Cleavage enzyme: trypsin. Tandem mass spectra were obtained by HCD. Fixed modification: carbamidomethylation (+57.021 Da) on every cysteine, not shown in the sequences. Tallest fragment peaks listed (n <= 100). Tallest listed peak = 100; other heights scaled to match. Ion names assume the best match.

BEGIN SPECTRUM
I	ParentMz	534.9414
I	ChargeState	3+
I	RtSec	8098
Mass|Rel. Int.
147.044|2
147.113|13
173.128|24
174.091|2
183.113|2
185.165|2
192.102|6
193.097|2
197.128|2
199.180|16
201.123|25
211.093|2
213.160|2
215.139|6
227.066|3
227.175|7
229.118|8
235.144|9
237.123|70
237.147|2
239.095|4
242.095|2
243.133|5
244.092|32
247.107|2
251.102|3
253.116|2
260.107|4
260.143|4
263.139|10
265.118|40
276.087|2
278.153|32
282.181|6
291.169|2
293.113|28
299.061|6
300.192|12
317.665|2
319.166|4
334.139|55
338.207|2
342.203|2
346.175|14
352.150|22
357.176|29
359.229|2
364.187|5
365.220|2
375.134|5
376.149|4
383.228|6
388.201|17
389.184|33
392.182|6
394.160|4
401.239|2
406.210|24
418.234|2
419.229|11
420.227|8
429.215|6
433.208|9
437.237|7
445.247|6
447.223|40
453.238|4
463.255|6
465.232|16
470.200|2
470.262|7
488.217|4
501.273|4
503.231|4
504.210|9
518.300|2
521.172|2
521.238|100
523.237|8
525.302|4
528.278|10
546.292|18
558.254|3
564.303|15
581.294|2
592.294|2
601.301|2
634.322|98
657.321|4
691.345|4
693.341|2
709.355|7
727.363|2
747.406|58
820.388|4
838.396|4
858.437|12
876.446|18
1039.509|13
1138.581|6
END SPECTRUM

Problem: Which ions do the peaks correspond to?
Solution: y1 = 147.113, y2 = 278.153, y3 = 406.210, y4 = 521.238, y5 = 634.322, y5^2 = 317.665, y6 = 747.406, y7 = 876.446, y8 = 1039.509, y9 = 1138.581, b2 = 265.118, b3 = 352.150, b4 = 465.232, b5 = 564.303, b6 = 727.363, y2-H2O = 260.143, y3-H2O = 388.201, y3-NH3 = 389.184, y4-H2O = 503.231, y4-NH3 = 504.210, y7-H2O = 858.437, b2-H2O = 247.107, b3-H2O = 334.139, b4-H2O = 447.223, b5-H2O = 546.292, b6-H2O = 709.355, b7-H2O = 838.396, a2 = 237.123, a4 = 437.237, int SI-CO = 173.128, int SI-H2O = 183.113, int IV-CO = 185.165, int LI-CO = 199.180, int SI = 201.123, int IV = 213.160, int EL-CO = 215.139, int LI = 227.175, int ID = 229.118, int VY-CO = 235.144, int EL = 243.133, int DQ = 244.092, int YS = 251.102, int QM = 260.107, int VY = 263.139, int SIV-H2O = 282.181, int YE = 293.113, int SIV = 300.192, int LID = 342.203, int YSI-H2O = 346.175, int IDQ = 357.176, int YSI = 364.187, int DQM = 375.134, int VYE = 392.182, int YSIV = 463.255, int LIDQ = 470.262, int IDQM = 488.217

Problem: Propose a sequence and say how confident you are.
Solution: TYSIVYELIDQMK
How sure: very high

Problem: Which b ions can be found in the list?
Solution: b2, b3, b4, b5 and b6.

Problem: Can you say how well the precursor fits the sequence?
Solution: The error is +0.8 ppm relative to the theoretical m/z of 534.9410.